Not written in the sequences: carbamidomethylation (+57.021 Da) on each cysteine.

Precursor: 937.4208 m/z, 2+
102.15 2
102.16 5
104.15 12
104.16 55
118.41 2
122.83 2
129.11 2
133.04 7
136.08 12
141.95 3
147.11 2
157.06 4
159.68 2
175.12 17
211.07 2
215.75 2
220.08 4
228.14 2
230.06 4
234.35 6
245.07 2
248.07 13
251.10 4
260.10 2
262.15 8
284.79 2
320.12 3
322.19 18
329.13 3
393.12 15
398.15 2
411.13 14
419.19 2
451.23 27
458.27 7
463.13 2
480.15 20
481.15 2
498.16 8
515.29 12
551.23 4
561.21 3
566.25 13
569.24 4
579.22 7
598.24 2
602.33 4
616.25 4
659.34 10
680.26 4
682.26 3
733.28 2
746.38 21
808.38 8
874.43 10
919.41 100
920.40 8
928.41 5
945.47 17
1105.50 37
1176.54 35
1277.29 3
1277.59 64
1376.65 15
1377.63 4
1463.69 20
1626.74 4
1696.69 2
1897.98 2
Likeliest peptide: CSYSVTACAQSGSGPVSR [0.90]
Modifications: only the fixed ones
Formula: C74H120N24O29S2
Monoisotopic mass: 1872.8094 Da
Explained intensity: 55%
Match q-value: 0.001
Species: Marchantia polymorpha
Precursor neutral mass: 1872.827 Da
Matched peaks: y13 at 1277.59; y11 at 1105.50; y12 at 1176.54; y8 at 746.38; y15 at 1463.69; b4-18 at 480.15; y10 at 945.47; y1 at 175.12; b3-18 at 393.12; y14 at 1376.65; b3 at 411.13; b2 at 248.07; immonium Y at 136.08; y5 at 515.29; y7 at 659.34; y9 at 874.43; b4 at 498.16; y2 at 262.15; a1 at 133.04; b5-18 at 579.22; y4 at 458.27; precursor-18^2 at 928.41; a2 at 220.08; y6 at 602.33; b6-18 at 680.26; b2-18 at 230.06; SY internal at 251.10; y16 at 1626.74; immonium R at 129.11

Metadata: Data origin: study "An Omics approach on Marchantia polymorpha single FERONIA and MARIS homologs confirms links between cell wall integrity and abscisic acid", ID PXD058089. The sample under study is from Marchantia polymorpha. Recorded for this sample: run type: fraction series; material: thallus with rhizoids; pooled conditions: Tak-1, Tak-2, Mpfer-1, Mpmri-1; extract: strong cation exchange fractionation; fraction: SCX fraction 5. For digestion, trypsin was used. Instrument: Q Exactive Plus; fragmentation: HCD.